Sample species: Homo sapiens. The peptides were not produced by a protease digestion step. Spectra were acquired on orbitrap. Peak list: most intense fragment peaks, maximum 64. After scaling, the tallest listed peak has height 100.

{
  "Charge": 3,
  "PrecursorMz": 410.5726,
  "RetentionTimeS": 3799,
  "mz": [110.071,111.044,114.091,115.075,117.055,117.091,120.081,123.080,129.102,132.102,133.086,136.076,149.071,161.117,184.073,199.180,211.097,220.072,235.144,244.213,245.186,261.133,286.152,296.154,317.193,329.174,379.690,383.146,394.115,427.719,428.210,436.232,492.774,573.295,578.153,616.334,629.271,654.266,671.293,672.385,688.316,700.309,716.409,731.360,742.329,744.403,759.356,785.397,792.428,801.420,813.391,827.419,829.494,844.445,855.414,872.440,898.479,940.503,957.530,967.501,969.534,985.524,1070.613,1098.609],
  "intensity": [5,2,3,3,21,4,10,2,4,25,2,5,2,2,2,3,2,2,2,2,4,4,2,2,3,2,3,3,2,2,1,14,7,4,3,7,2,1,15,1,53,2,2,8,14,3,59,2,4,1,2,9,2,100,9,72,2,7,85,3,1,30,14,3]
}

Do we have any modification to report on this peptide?
No modification to report.

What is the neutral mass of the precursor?
Using (m/z − 1.00728) × 3, the mass is 1228.696 Da.

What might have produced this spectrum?
REMRDAIILI, probability 0.99

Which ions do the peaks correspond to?
y1-H2O 114.091
y1 132.102
y2 245.186
b2 286.152
b7-H2O 2+ 427.719
b7-NH3 2+ 428.210
b4 573.295
b5-NH3 671.293
b5 688.316
a6 731.360
b6-NH3 742.329
b6 759.356
a7 844.445
b7-NH3 855.414
b7 872.440
a8 957.530
b8 985.524
a9 1070.613
b9 1098.609

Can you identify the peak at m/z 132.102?
m/z 132.102: y1, the last residue (I), charge 1+.